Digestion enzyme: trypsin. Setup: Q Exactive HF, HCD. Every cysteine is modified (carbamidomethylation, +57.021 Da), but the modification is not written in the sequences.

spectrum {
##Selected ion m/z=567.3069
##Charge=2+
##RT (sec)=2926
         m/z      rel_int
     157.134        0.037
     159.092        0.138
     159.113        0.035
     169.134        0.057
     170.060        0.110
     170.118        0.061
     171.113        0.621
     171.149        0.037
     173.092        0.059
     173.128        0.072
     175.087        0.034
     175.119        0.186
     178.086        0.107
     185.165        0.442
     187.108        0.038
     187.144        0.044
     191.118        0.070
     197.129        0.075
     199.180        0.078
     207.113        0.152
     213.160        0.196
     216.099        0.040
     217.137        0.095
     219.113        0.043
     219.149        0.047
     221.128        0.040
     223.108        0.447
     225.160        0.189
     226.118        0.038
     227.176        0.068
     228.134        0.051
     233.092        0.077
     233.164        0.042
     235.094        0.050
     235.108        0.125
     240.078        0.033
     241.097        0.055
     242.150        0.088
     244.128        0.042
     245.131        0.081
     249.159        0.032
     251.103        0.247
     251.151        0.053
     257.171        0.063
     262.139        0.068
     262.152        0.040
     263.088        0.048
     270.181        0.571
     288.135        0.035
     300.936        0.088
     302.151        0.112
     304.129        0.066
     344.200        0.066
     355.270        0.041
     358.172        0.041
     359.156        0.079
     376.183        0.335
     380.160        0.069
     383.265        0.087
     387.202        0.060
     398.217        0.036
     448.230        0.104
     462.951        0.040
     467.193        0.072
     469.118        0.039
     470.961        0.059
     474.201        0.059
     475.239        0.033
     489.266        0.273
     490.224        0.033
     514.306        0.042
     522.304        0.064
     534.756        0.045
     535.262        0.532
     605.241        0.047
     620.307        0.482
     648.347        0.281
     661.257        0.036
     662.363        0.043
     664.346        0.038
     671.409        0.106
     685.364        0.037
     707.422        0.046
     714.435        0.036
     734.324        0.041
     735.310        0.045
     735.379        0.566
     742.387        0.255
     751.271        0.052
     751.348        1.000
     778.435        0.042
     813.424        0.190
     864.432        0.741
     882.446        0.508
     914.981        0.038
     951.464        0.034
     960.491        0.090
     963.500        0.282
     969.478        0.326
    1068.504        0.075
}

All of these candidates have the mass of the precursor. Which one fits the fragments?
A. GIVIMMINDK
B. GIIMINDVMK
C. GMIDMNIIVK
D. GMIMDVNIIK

A, peptide GIVIMMINDK. Ion types: b and y; matched: 11 for A, 2 for B, 1 for C and 1 for D.

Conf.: high
Fragment assignments: 262.14 y2 +DK, 376.18 y3 +N, 489.27 y4 +I, 620.31 y5 +M, 751.35 y6 +M, 864.43 y7 +I, 963.50 y8 +V, 171.11 b2 +GI, 270.18 b3 +V, 383.27 b4 +I, 514.31 b5 +M, 244.13 y2-18, 358.17 y3-18, 359.16 y3-17, 734.32 y6-17, 355.27 a4, 344.20 int. VIM, 474.20 int. MIND, 475.24 int. VIMM